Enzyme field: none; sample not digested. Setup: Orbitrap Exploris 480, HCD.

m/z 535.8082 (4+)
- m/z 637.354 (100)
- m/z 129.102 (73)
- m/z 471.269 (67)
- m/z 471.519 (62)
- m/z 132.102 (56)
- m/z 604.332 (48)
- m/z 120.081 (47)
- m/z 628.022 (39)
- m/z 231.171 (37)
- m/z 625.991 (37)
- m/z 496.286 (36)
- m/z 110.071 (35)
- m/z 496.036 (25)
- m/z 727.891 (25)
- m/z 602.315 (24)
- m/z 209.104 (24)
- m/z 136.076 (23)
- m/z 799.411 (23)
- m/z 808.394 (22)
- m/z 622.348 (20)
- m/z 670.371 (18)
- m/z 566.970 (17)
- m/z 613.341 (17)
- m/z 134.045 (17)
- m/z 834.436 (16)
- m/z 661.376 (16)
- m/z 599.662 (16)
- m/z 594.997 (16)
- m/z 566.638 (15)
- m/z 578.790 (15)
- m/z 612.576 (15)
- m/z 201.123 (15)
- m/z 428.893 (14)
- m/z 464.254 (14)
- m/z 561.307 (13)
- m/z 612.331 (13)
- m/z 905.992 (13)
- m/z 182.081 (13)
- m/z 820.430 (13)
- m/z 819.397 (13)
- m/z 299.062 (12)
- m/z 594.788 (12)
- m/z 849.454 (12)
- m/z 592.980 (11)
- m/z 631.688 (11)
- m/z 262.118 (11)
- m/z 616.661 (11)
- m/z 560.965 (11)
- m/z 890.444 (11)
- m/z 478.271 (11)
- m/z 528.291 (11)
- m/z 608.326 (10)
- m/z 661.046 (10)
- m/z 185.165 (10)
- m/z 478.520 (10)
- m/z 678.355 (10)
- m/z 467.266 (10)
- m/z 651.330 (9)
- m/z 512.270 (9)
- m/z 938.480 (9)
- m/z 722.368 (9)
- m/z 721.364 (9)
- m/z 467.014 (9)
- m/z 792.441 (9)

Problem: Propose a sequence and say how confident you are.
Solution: RQKAEADKNDKAVKDLVVL
Certainty: very strong

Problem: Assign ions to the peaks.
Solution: 132.102 y1, 231.171 y2, 428.893 b11+++, 464.254 b8++, 512.270 b9-H2O++, 528.291 b14+++, 566.638 b15+++, 566.970 b15+++ 13C, 578.790 b10++, 604.332 b16+++, 613.341 b5, 637.354 b17+++, 670.371 b18+++, 678.355 b12++, 727.891 b13++, 799.411 b7, 849.454 b15++, 905.992 b16++